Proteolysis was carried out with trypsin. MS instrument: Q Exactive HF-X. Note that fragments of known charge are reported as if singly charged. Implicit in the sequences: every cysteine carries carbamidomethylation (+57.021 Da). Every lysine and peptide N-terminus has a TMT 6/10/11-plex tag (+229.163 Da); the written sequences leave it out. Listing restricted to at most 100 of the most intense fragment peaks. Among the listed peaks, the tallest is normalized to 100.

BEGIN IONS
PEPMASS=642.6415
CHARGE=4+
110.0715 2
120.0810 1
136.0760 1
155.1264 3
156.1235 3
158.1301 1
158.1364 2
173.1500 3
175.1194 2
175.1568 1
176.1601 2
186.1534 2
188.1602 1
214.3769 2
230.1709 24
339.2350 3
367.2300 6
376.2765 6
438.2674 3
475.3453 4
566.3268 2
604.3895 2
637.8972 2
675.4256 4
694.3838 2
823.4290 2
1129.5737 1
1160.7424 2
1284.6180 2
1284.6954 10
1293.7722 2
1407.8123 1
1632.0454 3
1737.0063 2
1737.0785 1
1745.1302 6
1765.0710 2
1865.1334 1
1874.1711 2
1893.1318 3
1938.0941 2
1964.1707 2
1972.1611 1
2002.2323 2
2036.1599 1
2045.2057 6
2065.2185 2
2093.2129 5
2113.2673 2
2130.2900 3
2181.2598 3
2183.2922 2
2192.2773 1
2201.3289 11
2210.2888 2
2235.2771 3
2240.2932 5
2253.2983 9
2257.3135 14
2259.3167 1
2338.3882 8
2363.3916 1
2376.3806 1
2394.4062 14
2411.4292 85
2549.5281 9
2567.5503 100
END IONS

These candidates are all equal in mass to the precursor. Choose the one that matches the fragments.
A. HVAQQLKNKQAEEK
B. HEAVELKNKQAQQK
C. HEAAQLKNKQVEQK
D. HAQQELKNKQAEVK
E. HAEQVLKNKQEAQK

HAQQELKNKQAEVK, listed as D. A count of matched b and y ions gives 4 for A, 6 for B, 4 for C, 24 for D and 6 for E.

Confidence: near certain
Matched peaks: 110.0715 H immonium, 230.1709 intact tag, 339.2350 a1+, 367.2300 b1+, 376.2765 y1+, 438.2674 b2+, 475.3453 y2+, 566.3268 b3+, 604.3895 y3+, 637.8972 y7++, 675.4256 y4+, 694.3838 b4+, 823.4290 b5+, 1160.7424 y6+, 1293.7722 b7+, 1407.8123 b8+, 1632.0454 y8+, 1737.0785 a9+, 1745.1302 y9+, 1765.0710 b9+, 1865.1334 a10+, 1874.1711 y10+, 1893.1318 b10+, 1964.1707 b11+, 2002.2323 y11+, 2065.2185 a12+, 2093.2129 b12+, 2113.2673 y12-NH3+, 2130.2900 y12+, 2192.2773 b13+, 2201.3289 y13+, 2567.5503 prec+